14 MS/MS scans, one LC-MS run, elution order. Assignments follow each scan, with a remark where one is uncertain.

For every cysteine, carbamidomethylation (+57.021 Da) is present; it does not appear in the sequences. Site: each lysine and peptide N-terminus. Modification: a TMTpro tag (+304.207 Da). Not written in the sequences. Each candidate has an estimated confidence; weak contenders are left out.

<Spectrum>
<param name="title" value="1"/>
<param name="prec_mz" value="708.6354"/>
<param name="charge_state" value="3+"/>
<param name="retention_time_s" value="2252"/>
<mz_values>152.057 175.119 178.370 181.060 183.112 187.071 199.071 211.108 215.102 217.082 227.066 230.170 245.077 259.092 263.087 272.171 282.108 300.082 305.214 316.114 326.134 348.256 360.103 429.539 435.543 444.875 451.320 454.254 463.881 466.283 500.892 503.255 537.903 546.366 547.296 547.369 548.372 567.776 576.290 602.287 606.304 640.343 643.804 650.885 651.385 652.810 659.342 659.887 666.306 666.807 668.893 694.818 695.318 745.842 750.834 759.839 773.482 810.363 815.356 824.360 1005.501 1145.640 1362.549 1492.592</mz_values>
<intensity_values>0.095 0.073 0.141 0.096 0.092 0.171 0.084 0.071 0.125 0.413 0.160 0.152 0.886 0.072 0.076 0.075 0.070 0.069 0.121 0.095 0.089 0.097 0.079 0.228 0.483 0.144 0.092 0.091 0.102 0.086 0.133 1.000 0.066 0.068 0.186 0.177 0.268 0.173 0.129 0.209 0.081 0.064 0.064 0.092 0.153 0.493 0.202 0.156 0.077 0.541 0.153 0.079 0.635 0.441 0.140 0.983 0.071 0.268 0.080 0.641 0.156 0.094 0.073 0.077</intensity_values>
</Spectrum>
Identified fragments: y2 +ED at 263.087, b9 at 1005.501, b9^2 at 503.255, b10^2 +E at 567.776, b11^2 +S[-18.0106] at 602.287, b12^2 +E at 666.807, b13^2 +G at 695.318, b14^2 +E at 759.839, b15^2 +E at 824.360, y2-H2O at 245.077, y3-H2O at 360.103, b14-H2O^2 at 750.834, b15-H2O^2 at 815.356, ES[-18.0106]-H2O internal at 181.060, EG internal at 187.071, ES[-18.0106] internal at 199.071, VD internal at 215.102, EE internal at 259.092, EGE internal at 316.114, cleaved tag at 305.214
Candidate: RGGGSGGGDES[-18.0106]EGEEVDED
Conf.: about even, 40%

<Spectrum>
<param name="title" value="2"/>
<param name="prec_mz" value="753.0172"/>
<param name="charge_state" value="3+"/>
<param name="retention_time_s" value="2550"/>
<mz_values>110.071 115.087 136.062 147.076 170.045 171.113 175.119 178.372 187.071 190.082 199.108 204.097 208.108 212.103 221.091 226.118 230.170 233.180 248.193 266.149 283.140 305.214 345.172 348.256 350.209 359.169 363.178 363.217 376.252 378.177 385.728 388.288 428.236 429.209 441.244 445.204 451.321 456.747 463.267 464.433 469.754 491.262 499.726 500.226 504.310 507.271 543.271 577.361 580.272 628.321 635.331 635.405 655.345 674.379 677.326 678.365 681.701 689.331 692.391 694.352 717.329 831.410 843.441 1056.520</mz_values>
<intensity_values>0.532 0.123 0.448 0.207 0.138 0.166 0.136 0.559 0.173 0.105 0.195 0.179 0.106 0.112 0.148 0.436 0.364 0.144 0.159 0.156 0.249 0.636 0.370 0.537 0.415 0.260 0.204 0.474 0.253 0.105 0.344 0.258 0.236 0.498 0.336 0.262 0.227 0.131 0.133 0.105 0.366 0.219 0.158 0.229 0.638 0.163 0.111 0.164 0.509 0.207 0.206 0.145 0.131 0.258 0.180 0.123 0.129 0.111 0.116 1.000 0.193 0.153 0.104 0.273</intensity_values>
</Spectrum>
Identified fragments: y1 +Q at 147.076, y2 +G at 204.097, y4 +PQ at 429.209, y7 +PPA at 694.352, y8 +H at 831.410, y10 +PQ at 1056.520, b1 +A at 376.252, b2 +Q at 504.310, y2-NH3 at 187.071, y6-NH3 at 580.272, y7-NH3 at 677.326, b4-H3PO4 at 674.379, a1 at 348.256, a3 at 577.361, PPA internal at 266.149, PQG internal at 283.140, PQH internal at 363.178, PPAPQ internal at 491.262, PQHPPA internal at 628.321, immonium H at 110.071, cleaved tag at 305.214
Candidate: AQTS[+79.9663]PQGM[+15.9949]PQHPPAPQGQ
Conf.: highly likely, 85%
Not ruled out: AQT[+79.9663]SPQGM[+15.9949]PQHPPAPQGQ - less likely, 10%
Too few site-determining ions to place the modification firmly.
Modifications: phosphorylation on S4 and oxidation on M8; Matched intensity: 44%; Order not fixed by the main ion series: T3-M8, P9-Q10, P12-A14, P15-Q16

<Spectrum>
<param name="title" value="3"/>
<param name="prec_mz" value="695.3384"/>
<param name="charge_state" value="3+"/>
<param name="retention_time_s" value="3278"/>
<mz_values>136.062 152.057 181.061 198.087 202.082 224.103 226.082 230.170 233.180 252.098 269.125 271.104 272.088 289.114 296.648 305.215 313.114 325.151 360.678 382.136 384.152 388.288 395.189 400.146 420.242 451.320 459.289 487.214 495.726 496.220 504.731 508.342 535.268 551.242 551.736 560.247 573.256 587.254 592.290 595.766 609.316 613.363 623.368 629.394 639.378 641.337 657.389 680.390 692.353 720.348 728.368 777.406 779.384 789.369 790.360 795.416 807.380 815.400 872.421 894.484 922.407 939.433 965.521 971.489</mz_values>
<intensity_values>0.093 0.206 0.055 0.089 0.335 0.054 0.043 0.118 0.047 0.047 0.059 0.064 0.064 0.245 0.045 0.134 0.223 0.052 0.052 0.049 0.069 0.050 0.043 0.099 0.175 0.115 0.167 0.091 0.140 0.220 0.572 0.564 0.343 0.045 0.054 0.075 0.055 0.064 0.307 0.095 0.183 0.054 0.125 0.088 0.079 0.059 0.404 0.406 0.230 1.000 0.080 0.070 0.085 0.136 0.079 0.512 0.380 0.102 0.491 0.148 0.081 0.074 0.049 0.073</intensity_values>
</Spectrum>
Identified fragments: y1 +K at 451.320, y2 +G at 508.342, y3 +D at 623.368, y4 +G at 680.390, y5 +D at 795.416, y6 +V at 894.484, y7 +A at 965.521, b1 +D at 420.242, b2 +D at 535.268, b3 +G at 592.290, b4 +Q at 720.348, b5 +S at 807.380, b6 +D at 922.407, y5-H2O at 777.406, b5-H2O at 789.369, b5-NH3 at 790.360, a4 at 692.353, a5 at 779.384, S[-18.0106]Q internal at 198.087, S[-18.0106]QA internal at 269.125, SDS[-18.0106] internal at 272.088, DS[-18.0106]Q internal at 313.114, DS[-18.0106]QA internal at 384.152, QSDS[-18.0106] internal at 400.146, cleaved tag at 305.215
Candidate: DDGQSDS[-18.0106]QAVDGDGK
Conf.: highly likely, 85%
Modifications: dehydration on S7; Matched intensity: 53%; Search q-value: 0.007; Order not fixed by the main ion series: S7-Q8

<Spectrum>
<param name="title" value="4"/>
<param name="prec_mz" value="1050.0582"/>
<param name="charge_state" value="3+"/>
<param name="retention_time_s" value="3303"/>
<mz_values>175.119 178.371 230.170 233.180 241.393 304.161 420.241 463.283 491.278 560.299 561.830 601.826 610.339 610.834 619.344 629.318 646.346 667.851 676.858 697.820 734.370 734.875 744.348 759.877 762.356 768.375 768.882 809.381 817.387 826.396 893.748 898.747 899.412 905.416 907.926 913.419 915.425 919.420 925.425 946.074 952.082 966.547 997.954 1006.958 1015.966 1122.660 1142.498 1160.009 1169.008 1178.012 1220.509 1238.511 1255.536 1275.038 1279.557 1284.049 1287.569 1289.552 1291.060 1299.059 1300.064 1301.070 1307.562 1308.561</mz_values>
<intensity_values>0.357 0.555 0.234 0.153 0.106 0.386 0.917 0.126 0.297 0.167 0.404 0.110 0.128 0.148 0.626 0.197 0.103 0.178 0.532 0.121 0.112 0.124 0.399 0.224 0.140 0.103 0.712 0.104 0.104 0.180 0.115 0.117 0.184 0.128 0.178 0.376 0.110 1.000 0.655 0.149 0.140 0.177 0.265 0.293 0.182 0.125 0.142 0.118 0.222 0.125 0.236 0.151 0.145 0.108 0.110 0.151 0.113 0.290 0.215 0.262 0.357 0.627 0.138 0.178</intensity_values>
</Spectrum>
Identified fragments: y1 +R at 175.119, y2 +E at 304.161, y5 +TKE at 966.547, y6 +R at 1122.660, y6^2 at 561.830, y7^2 +D at 619.344, y8^2 +D at 676.858, y9^2 +D at 734.370, b1 +D at 420.241, b2 +A at 491.278, y7-H2O^2 at 610.339, y7-NH3^2 at 610.834, y8-H2O^2 at 667.851, y10-H3PO4^2 at 768.882, y11-H3PO4^2 at 826.396, y12-H3PO4^2 at 907.926, b3-H3PO4 at 560.299, a2 at 463.283, y9^2 M+1 at 734.875
Candidate: DAS[+79.9663]S[+79.9663]DS[+79.9663]EYDS[+79.9663]DDDRTKEER
Conf.: more likely than not, 80%
Not ruled out: DAS[+79.9663]SDS[+79.9663]EY[+79.9663]DS[+79.9663]DDDRTKEER - less likely, 15%
Too few site-determining ions to place the modification firmly.

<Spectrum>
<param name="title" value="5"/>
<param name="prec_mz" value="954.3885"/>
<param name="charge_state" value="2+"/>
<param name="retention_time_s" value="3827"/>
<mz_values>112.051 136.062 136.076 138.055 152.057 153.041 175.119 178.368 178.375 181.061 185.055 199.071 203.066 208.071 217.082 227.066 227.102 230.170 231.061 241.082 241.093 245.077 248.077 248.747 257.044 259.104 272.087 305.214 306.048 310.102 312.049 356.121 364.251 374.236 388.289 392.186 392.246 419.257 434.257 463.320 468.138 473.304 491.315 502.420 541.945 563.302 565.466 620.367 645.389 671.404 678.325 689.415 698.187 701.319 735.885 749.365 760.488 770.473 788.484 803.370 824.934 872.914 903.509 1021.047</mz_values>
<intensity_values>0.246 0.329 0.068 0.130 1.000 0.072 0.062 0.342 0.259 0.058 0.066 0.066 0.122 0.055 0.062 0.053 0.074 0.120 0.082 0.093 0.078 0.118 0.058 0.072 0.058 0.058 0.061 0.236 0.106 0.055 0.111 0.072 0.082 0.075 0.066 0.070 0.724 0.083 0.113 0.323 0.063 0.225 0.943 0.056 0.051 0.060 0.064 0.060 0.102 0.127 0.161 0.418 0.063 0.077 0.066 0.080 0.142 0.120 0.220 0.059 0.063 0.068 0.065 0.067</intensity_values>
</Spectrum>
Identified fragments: b1 +S at 392.246, b2 +V at 491.315, b4 +PT at 689.415, b5 +V at 788.484, b6 +D at 903.509, b2-H2O at 473.304, b4-H2O at 671.404, b5-H2O at 770.473, a1 at 364.251, a2 at 463.320, a5 at 760.488, SGN-H2O internal at 241.093, SGN internal at 259.104, cleaved tag at 305.214
Candidate: SVPTVDSGNEDDDS[+79.9663]S
Conf.: less likely, 30%
Not ruled out: SVPTVDS[+79.9663]GNEDDDSS - less likely, 25%; SVPTVDSGNEDDDSS[+79.9663] - less likely, 15%
Too few site-determining ions to place the modification firmly.

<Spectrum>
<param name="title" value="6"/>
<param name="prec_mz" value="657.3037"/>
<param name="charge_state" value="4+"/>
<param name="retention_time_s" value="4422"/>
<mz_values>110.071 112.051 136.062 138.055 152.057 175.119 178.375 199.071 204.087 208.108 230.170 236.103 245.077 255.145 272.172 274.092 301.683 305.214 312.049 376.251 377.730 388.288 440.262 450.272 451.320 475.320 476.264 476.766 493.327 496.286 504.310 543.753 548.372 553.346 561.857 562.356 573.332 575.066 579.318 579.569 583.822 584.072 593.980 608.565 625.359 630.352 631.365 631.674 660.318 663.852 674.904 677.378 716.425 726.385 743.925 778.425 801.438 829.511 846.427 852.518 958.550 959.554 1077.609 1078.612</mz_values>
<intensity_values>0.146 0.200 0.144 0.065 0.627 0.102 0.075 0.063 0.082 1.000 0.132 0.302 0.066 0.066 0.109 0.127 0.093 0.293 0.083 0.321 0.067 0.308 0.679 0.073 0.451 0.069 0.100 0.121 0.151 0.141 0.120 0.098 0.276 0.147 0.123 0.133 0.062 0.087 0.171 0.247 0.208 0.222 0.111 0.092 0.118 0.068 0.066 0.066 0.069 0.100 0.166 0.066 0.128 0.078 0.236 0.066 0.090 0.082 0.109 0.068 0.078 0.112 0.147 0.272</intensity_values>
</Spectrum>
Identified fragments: y1 +R at 175.119, y2 +P at 272.172, y4 +PA at 440.262, y5 +I at 553.346, y6^2 +K at 493.327, y7^2 +H at 561.857, y9^2 +PE at 674.904, y9^3 at 450.272, b1 +A at 376.251, b2 +Q at 504.310, y2-NH3 at 255.145, b3-H3PO4 at 573.332, b4-H3PO4 at 630.352, b6-H3PO4 at 846.427, immonium H at 110.071, cleaved tag at 305.214, y7^2 M+1 at 562.356
Candidate: AQS[+79.9663]GTDS[+79.9663]S[+79.9663]PEHKIPAPR
Conf.: highly likely, 85%
Not ruled out: AQSGT[+79.9663]DS[+79.9663]S[+79.9663]PEHKIPAPR - less likely, 10%
Too few site-determining ions to place the modification firmly.
Modifications: phosphorylation on S3, phosphorylation on S7 and phosphorylation on S8; Matched intensity: 27%; Order not fixed by the main ion series: S3-S8, P9-E10, P14-A15

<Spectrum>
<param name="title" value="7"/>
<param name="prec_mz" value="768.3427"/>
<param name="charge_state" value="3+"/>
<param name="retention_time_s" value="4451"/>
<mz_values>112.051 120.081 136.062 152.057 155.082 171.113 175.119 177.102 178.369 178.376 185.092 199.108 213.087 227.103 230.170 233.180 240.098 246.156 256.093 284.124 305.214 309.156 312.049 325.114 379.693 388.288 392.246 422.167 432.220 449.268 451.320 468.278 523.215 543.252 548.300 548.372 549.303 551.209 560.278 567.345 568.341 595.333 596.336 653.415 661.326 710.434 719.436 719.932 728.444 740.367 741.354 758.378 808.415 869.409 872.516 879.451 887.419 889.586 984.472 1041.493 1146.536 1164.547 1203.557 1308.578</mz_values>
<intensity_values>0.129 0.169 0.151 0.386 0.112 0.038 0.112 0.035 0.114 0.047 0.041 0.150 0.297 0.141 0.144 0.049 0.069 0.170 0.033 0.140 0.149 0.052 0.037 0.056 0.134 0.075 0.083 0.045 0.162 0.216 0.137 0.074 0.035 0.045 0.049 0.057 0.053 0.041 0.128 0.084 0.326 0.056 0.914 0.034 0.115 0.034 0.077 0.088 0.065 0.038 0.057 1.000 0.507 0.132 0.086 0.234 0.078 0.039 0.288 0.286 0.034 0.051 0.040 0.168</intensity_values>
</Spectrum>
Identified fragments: y1 +R at 175.119, y2 +A at 246.156, y4 +GE at 432.220, y5 +Q at 560.278, y6 +T at 661.326, y7 +P at 758.378, y7^2 at 379.693, y8 +E at 887.419, y9 +P at 984.472, y10 +G at 1041.493, b1 +S at 392.246, b2 +G at 449.268, b3 +F at 596.336, b5 +PD at 808.415, b6 +A at 879.451, y5-NH3 at 543.252, y7-H2O at 740.367, y7-NH3 at 741.354, y8-H2O at 869.409, b9-H3PO4 at 1164.547, a3 at 568.341, GP internal at 155.082, PT-CO internal at 171.113, PD-CO internal at 185.092, PT internal at 199.108, PD internal at 213.087, PE internal at 227.103, PDA internal at 284.124, immonium F at 120.081, cleaved tag at 305.214
Candidate: SGFPDASS[+79.9663]EGPEPTQGEAR
Conf.: about even, 50%
Not ruled out: SGFPDAS[+79.9663]SEGPEPTQGEAR - about even, 45%
Too few site-determining ions to place the modification firmly.

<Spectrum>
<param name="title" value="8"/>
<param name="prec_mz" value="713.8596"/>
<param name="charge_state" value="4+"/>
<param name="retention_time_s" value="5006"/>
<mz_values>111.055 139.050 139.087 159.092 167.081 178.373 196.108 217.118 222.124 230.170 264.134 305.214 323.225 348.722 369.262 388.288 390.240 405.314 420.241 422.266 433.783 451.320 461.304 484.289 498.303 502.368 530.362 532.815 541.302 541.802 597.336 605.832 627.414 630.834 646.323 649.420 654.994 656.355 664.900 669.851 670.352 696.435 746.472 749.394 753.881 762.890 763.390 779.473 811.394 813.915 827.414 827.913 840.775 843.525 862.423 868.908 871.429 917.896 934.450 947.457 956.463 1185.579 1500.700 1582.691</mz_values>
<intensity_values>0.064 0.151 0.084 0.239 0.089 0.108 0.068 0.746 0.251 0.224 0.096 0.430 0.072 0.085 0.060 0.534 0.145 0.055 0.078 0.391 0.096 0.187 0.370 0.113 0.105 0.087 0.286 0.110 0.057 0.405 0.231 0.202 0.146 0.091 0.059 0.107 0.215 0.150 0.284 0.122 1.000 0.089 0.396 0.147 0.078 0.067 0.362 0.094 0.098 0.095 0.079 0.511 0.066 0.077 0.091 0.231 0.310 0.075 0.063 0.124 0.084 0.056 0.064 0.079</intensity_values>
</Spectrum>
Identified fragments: y2 +PT at 217.118, y3 +K at 649.420, y4 +P at 746.472, y5 +P at 843.525, y5^2 at 422.266, b1 +D at 420.241, b3^2 +KD at 484.289, b4^2 +D at 541.802, b5^2 +Q at 605.832, b6^2 +E at 670.352, b7^2 +W at 763.390, b8^2 +E at 827.913, b9^2 +S at 871.429, b9-H2O^2 at 862.423, b11-H3PO4^2 at 956.463, PK-CO internal at 502.368, PK internal at 530.362, PPK internal at 627.414, immonium W at 159.092, cleaved tag at 305.214
Candidate: DKDDQEWESTS[+79.9663]PPKPT
Conf.: more likely than not, 80%
Not ruled out: DKDDQEWEST[+79.9663]SPPKPT - less likely, 10%; DKDDQEWES[+79.9663]TSPPKPT - less likely, 10%
Too few site-determining ions to place the modification firmly.

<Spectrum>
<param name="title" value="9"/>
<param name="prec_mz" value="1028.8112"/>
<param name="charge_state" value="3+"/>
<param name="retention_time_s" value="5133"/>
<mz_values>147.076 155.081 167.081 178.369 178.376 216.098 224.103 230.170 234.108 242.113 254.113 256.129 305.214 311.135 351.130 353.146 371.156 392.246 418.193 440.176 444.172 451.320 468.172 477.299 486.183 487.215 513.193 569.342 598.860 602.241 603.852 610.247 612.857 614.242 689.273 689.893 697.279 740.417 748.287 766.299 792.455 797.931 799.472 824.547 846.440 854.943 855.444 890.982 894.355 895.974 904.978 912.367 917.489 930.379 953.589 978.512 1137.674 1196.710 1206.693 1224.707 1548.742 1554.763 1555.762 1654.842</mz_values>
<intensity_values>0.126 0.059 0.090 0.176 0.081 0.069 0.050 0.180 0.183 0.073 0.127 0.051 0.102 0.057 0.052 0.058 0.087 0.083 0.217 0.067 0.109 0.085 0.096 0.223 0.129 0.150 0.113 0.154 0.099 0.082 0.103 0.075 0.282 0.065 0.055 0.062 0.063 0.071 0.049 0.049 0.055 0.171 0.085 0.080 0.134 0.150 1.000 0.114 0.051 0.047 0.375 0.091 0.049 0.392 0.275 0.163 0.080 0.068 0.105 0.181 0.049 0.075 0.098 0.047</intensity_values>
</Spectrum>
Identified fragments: y1 +Q at 147.076, y2 +S at 234.108, y4 +PS at 418.193, b1 +S at 392.246, b2 +K at 824.547, b3 +E at 953.589, b3^2 at 477.299, b5 +PS at 1137.674, b5^2 at 569.342, b6 +S at 1224.707, b6^2 at 612.857, b8^2 +PG at 689.893, b9^2 +T at 740.417, b10^2 +D at 797.931, b11^2 +D at 855.444, b12^2 +V at 904.978, b13^2 +F at 978.512, y2-H2O at 216.098, y5-H3PO4 at 487.215, y6-H3PO4 at 602.241, y7-H3PO4 at 689.273, y10-H3PO4 at 930.379, b6-H2O at 1206.693, b6-H2O^2 at 603.852, b11-H2O^2 at 846.440, b12-H2O^2 at 895.974, a6 at 1196.710, PG internal at 155.081, SPG-H2O internal at 224.103, SPG internal at 242.113, PGT internal at 256.129, PGTD internal at 371.156, PGSSD internal at 444.172, PGTDD internal at 486.183, cleaved tag at 305.214
Candidate: SKEPSSPGTDDVFTPGSSDS[+79.9663]PSSQ
Conf.: highly likely, 95%
Modifications: phosphorylation on S20; Matched intensity: 70%; Order not fixed by the main ion series: P4-S5, P7-G8, T14-S20, P21-S22

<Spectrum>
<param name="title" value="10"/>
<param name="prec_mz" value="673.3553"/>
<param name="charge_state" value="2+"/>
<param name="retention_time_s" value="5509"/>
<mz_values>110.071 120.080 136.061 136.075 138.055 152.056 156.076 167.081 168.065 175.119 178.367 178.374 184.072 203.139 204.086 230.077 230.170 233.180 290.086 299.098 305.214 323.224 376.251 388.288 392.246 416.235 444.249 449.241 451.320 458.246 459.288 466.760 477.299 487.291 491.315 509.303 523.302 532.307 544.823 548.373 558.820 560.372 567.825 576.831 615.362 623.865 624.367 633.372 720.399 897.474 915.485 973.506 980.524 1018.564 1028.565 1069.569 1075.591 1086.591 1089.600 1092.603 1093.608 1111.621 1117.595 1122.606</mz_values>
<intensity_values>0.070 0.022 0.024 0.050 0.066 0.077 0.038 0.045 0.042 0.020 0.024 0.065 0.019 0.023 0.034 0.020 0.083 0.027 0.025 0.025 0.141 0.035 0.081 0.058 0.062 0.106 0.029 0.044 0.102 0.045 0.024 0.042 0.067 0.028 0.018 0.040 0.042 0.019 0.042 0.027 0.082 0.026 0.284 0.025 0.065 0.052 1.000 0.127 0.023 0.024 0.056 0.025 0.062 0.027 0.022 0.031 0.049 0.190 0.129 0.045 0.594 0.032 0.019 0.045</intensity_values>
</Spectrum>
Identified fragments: y2 +AI at 203.139, y5 +DTI at 532.307, b1 +S at 392.246, b2 +V at 491.315, b5-H3PO4^2 at 416.235, b6-H3PO4^2 at 466.760, b7-H3PO4^2 at 523.302, b8-H3PO4^2 at 558.820, precursor-H3PO4^2 at 624.367, cleaved tag at 305.214
Candidate: SVS[+79.9663]RDTIAI
Conf.: more likely than not, 70%
Not ruled out: SVSRDT[+79.9663]IAI - less likely, 20%
Too few site-determining ions to place the modification firmly.

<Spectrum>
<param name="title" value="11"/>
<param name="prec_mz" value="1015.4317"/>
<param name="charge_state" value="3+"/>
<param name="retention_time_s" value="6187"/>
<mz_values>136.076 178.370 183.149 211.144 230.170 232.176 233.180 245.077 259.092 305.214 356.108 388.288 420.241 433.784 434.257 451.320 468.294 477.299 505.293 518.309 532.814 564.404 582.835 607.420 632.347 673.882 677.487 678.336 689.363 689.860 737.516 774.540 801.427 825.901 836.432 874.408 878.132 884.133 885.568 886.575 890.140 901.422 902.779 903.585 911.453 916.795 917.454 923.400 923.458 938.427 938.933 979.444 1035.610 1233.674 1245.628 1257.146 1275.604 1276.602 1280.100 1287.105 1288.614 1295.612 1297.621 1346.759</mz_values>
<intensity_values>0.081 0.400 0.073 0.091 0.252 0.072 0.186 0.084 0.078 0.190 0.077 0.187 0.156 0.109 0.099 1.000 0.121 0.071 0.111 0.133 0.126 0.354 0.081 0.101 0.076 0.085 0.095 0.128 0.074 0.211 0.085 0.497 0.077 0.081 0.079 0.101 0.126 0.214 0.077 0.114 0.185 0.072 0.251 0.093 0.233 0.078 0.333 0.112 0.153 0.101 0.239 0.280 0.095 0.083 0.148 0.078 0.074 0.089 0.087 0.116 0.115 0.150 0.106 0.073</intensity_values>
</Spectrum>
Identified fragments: y2 +KR at 607.420, y6 at 1035.610, y6^2 at 518.309, y7^2 +E at 582.835, b1 +D at 420.241, b4 +SGN at 678.336, b6 +WD at 979.444, y8-H3PO4 at 1233.674, y9-H3PO4 at 1346.759, y9-H3PO4^2 at 673.882, cleaved tag at 305.214
Candidate: DSGNWDTS[+79.9663]GS[+79.9663]ELS[+79.9663]EGELEKR
Conf.: less likely, 35%
Not ruled out: DSGNWDT[+79.9663]S[+79.9663]GSELS[+79.9663]EGELEKR - less likely, 20%; DSGNWDT[+79.9663]SGS[+79.9663]ELS[+79.9663]EGELEKR - less likely, 20%
Too few site-determining ions to place the modification firmly.

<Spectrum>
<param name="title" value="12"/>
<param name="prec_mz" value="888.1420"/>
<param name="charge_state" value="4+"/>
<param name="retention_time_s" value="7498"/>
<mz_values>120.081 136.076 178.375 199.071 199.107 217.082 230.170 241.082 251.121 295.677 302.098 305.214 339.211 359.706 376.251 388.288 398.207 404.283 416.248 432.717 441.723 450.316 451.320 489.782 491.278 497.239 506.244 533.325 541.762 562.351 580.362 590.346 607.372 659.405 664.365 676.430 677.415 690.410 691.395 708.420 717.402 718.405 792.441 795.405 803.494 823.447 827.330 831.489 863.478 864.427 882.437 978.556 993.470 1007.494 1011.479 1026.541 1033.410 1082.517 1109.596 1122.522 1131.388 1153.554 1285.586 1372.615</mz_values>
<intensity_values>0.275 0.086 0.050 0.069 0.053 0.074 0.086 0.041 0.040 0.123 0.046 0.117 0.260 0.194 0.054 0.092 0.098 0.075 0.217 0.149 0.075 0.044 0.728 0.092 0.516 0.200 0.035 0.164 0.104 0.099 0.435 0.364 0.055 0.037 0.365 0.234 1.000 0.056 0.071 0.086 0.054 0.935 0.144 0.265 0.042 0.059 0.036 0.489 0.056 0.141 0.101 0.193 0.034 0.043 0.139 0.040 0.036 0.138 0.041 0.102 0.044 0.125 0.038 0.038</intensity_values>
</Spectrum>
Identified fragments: y1 +K at 451.320, y2 +E at 580.362, y3 +Q at 708.420, y4 +D at 823.447, b1 +V at 404.283, b2 +E at 533.325, b3 +M at 664.365, b4 +M at 795.405, b5 +S at 882.437, b6 +E at 1011.479, b7 +A at 1082.517, b8 +A at 1153.554, y2-H2O at 562.351, y3-H2O at 690.410, y3-NH3 at 691.395, y6-H3PO4 at 1007.494, y7-H3PO4 at 1122.522, y8-H3PO4 at 1285.586, y9-H3PO4 at 1372.615, b5-H2O at 864.427, b6-H2O at 993.470, GED internal at 302.098, immonium Y at 136.076, cleaved tag at 305.214
Candidate: VEMMSEAALNGNGEDLNSYDS[+79.9663]DDQEK
Conf.: almost certain, 98%
Modifications: phosphorylation on S21; Matched intensity: 34%; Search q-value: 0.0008; Order not fixed by the main ion series: L9-D22

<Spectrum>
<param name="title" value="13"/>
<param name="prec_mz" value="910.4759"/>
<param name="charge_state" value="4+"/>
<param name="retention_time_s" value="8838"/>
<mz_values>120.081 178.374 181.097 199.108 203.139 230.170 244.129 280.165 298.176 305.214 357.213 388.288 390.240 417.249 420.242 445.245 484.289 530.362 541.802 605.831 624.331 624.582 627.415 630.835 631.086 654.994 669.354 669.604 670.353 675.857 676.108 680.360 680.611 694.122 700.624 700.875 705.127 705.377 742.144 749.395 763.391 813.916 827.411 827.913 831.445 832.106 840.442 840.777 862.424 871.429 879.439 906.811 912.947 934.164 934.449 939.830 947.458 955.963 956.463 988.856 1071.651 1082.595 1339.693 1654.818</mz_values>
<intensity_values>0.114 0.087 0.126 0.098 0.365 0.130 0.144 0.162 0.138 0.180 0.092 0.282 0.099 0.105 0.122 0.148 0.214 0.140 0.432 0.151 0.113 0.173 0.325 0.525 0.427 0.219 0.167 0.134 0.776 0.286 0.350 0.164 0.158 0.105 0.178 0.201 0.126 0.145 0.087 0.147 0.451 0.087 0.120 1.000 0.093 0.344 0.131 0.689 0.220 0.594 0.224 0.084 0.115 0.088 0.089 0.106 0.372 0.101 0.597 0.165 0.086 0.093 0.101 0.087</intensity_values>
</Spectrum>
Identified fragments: y2 +IA at 203.139, b1 +D at 420.242, b3^2 +KD at 484.289, b4 +D at 1082.595, b4^2 at 541.802, b5^2 +Q at 605.831, b6 +E at 1339.693, b6^2 at 670.353, b7^2 +W at 763.391, b8 +E at 1654.818, b8^2 at 827.913, b9^2 +S at 871.429, b14^3 at 879.439, b9-H2O^2 at 862.424, b10-H2O^2 at 912.947, b11-H3PO4^2 at 956.463, SGV internal at 244.129, PTV-H2O internal at 280.165, PTV internal at 298.176, ISGV internal at 357.213, PTVF internal at 445.245, PPK internal at 627.415, immonium F at 120.081, cleaved tag at 305.214
Candidate: DKDDQEWESTS[+79.9663]PPKPTVFISGVIA
Conf.: about even, 40%
Not ruled out: DKDDQEWES[+79.9663]TSPPKPTVFISGVIA - less likely, 25%; DKDDQEWEST[+79.9663]SPPKPTVFISGVIA - less likely, 20%
Too few site-determining ions to place the modification firmly.

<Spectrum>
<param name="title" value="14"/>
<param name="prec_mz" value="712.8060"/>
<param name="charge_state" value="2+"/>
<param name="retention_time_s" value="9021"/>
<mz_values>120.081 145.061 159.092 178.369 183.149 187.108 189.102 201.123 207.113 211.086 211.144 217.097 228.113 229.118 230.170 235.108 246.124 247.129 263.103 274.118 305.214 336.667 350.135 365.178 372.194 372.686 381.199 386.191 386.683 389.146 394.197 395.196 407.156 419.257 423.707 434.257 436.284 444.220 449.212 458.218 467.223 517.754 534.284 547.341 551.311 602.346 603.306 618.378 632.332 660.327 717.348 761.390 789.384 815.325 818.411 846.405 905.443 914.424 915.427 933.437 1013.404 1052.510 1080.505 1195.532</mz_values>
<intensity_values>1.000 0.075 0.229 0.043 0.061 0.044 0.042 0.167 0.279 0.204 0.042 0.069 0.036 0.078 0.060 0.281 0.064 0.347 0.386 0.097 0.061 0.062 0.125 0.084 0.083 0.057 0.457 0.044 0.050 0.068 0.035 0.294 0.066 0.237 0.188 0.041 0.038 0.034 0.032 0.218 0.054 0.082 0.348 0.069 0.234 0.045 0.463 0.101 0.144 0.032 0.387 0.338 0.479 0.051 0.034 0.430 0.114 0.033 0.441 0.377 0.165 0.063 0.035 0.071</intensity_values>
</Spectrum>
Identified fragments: y2 +DL at 247.129, y3 +F at 394.197, b1 +N at 419.257, b2 +D at 534.284, y2-H2O at 229.118, b3-H3PO4 at 603.306, b4-H3PO4 at 789.384, b5-H3PO4 at 846.405, b6-H3PO4 at 933.437, b6-H2O at 1013.404, b7-H3PO4 at 1080.505, b8-H3PO4 at 1195.532, GS internal at 145.061, SF-CO internal at 207.113, SF-H2O internal at 217.097, SF internal at 235.108, FD internal at 263.103, SFD internal at 350.135, GSFD internal at 407.156, immonium F at 120.081, immonium W at 159.092, cleaved tag at 305.214
Candidate: NDS[+79.9663]WGSFDL
Conf.: almost certain, 99%
Modifications: phosphorylation on S3; Matched intensity: 54%; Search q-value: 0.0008; Order not fixed by the main ion series: S3-S6, D8-L9

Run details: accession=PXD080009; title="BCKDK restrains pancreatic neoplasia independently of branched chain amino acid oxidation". Species sampled: Mus musculus. Protease for the digest: trypsin. Fragment spectra were generated by HCD and measured on Orbitrap Fusion Lumos.